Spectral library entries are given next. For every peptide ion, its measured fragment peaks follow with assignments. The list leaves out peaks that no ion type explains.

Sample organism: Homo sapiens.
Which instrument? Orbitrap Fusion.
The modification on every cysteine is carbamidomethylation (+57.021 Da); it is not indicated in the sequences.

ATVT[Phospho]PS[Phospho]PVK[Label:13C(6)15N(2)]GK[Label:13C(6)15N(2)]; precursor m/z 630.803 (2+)
> pk 137.116 41 = y1-H2O
> pk 145.097 24 = a2
> pk 155.081 9 = b2-H2O
> pk 155.127 11 = y1
> pk 173.092 39 = b2
> pk 173.129 7 = int(TV-CO)
> pk 183.113 30 = int(TV-H2O)
> pk 194.138 11 = y2-H2O
> pk 201.123 8 = int(TV)
> pk 212.149 65 = y2
> pk 254.150 29 = b3-H2O
> pk 281.089 8 = int(VT[Phospho])
> pk 330.248 11 = y3-H2O
> pk 333.239 9 = int(PVK[Label:13C(6)15N(2)])
> pk 348.258 34 = y3
> pk 355.198 51 = b4-H3PO4
> pk 355.731 7 = y7-H3PO4(2+)
> pk 404.719 9 = y7(2+)
> pk 446.238 35 = y8-H3PO4(2+)
> pk 461.181 8 = int(PS[Phospho]PV)
> pk 495.772 23 = y9-H3PO4(2+)
> pk 544.380 38 = y5
> pk 546.296 13 = y10-H3PO4(2+)
> pk 581.814 45 = precursor-H3PO4(2+)
> pk 597.288 10 = int(PS[Phospho]PVK[Label:13C(6)15N(2)])
> pk 613.403 10 = y6-H3PO4
> pk 710.453 100 = y7-H3PO4
> pk 808.429 43 = y7
> pk 815.363 9 = b8-H3PO4
> pk 891.465 38 = y8-H3PO4
How sure: 0.99

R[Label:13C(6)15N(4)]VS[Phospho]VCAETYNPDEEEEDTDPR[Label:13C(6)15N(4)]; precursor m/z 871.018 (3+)
> pk 136.074 21 = imm Y
> pk 185.089 2 = int(PD-CO)
> pk 185.124 5 = y1
> pk 213.083 8 = int(PD)
> pk 266.182 3 = b2
> pk 278.109 4 = int(YN)
> pk 282.176 100 = y2
> pk 335.200 3 = b3-H3PO4
> pk 342.124 5 = int(PDE)
> pk 434.268 8 = b4-H3PO4
> pk 471.164 4 = int(PDEE)
> pk 498.248 3 = y4
> pk 532.247 2 = b4
> pk 594.294 2 = b5-H3PO4
> pk 600.202 2 = int(PDEEE)
> pk 613.273 3 = y5
> pk 665.333 2 = b6-H3PO4
> pk 671.259 3 = y11(2+)
> pk 671.758 3 = y11(2+) iso1
> pk 692.269 5 = b5
> pk 742.308 6 = y6
> pk 763.307 6 = b6
> pk 794.369 5 = b7-H3PO4
> pk 864.361 2 = a7
> pk 892.346 10 = b7
> pk 895.410 4 = b8-H3PO4
> pk 975.382 18 = b8-H2O
> pk 993.385 3 = b8
> pk 1000.385 4 = y8
> pk 1129.427 5 = y9
> pk 1138.431 5 = b9-H2O
> pk 1139.449 2 = b9-NH3
> pk 1156.464 2 = b9
> pk 1172.515 13 = b10-H3PO4
> pk 1244.460 3 = y10
> pk 1270.480 10 = b10
> pk 1341.497 10 = y11
> pk 1455.546 3 = y12
How sure: 0.99